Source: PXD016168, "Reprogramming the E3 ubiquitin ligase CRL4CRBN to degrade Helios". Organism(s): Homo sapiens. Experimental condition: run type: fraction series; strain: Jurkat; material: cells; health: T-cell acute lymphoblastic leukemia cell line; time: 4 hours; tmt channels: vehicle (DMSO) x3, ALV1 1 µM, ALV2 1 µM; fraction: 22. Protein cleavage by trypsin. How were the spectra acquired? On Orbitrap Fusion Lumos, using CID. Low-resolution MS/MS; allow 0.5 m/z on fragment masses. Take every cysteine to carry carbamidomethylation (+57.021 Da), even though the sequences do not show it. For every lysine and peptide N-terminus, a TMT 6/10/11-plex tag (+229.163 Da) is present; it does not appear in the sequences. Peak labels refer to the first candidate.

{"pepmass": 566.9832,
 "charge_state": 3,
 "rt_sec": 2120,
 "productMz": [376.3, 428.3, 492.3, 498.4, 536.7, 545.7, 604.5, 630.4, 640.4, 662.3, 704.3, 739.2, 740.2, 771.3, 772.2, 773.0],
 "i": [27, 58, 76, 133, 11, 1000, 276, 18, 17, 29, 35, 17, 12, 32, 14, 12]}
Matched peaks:
- 376.3: y1
- 498.4: y4²⁺
- 604.5: y6²⁺
- 492.3: b2
- 704.3: b4
Sequence: M(ox)DPDKFDK - very strong
PTMs: oxidation on M1 | Formula: C67[13C]12H126N13[15N]3O22S | Theoretical neutral mass: 1697.9267 Da | Precursor error: +0.6 ppm | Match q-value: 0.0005 | Precursor neutral mass: 1697.928 Da